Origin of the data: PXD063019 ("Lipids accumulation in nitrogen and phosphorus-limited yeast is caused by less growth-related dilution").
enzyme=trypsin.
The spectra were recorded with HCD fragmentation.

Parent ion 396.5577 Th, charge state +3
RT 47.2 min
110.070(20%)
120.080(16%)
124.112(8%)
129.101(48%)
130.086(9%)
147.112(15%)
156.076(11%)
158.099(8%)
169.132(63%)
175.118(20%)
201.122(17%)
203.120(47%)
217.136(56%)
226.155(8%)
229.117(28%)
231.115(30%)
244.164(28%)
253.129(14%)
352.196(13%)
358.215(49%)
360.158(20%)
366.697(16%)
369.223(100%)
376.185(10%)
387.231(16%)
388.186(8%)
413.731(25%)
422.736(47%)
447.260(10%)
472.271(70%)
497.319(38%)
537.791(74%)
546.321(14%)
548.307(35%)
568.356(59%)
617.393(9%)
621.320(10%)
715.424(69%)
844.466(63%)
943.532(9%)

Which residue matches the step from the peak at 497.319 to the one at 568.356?
The peaks are 71.037 apart, matching alanine (A) with residue mass 71.037.

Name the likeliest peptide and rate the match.
* IMVEFAKPPR [0.99]

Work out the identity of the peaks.
120.080 imm F | 175.118 y1 | 201.122 internal VE-28 | 203.120 internal MV-28 | 217.136 a2 | 226.155 internal KP | 229.117 internal VE | 231.115 internal MV | 352.196 y3-17 | 358.215 y6^2 | 360.158 internal MVE | 369.223 y3 | 376.185 internal VEF | 413.731 y7-18^2 | 422.736 y7^2 | 472.271 y8^2 | 497.319 y4 | 537.791 y9^2 | 568.356 y5 | 715.424 y6 | 844.466 y7 | 943.532 y8

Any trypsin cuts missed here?
Missed cleavages: none.